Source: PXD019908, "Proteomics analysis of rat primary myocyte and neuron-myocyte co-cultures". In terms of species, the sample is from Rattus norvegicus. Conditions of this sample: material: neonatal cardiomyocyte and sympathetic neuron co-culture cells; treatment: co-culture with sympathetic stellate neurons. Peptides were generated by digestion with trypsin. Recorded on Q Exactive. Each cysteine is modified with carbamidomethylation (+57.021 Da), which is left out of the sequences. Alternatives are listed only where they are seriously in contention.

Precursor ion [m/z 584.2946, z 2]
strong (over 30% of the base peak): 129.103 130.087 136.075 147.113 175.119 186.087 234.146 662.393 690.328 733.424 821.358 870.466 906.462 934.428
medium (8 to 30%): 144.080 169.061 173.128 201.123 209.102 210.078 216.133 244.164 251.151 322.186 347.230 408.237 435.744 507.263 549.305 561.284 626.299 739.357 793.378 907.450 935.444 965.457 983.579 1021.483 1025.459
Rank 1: RFEQEMLSK - firm, 99%
Modified residues: none
Molecular formula: C50H82N14O16S
Theoretical neutral mass: 1166.5754 Da
Share of listed intensity explained: 40%
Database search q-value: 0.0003
Source protein: STE20-like serine/threonine-protein kinase (Slk, O08815)
Position in protein: 861-869
Protein's organism: Rattus norvegicus
Measured neutral mass: 1166.575 Da
Order not fixed by the main ion series: R1-Q4
Marked peaks: 129.10 = y1-H2O; 130.09 = y1-NH3; 147.11 = y1; 216.13 = y2-H2O; 234.15 = y2; 347.23 = y3; 561.28 = b4; 690.33 = b5; 821.36 = b6; 934.43 = b7; 1021.48 = b8